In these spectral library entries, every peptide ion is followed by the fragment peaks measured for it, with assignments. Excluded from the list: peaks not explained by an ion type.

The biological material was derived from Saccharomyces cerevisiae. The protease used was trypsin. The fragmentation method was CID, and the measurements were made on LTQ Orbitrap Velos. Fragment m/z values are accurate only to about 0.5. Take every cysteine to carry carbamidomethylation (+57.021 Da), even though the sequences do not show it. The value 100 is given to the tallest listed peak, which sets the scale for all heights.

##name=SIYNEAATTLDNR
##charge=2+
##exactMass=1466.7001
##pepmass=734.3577
• 289.20;34.9 <y2>
• 404.23;24.7 <y3>
• 478.25;11.5 <b4>
• 517.39;36.4 <y4>
• 518.35;8.6 <y4 13C>
• 589.41;17.3 <b5-H2O>
• 607.41;27.7 <b5>
• 618.44;59.9 <y5>
• 619.45;10.5 <y5 13C>
• 634.52;55.0 <y11++>
• 661.38;20.7 <b6-NH3>
• 662.50;9.6 <b6-NH3 13C>
• 678.50;12.9 <b6>
• 772.51;13.4 <y7-H2O>
• 790.50;100.0 <y7>
• 791.48;30.1 <y7 13C>
• 850.50;13.1 <b8>
• 861.53;95.7 <y8>
• 862.52;29.1 <y8 13C>
• 990.59;20.4 <y9>
• 991.55;10.3 <y9 13C>
• 1046.64;10.0 <b10-H2O>
• 1104.62;23.8 <y10>
• 1267.78;9.4 <y11>
Match confidence: very strong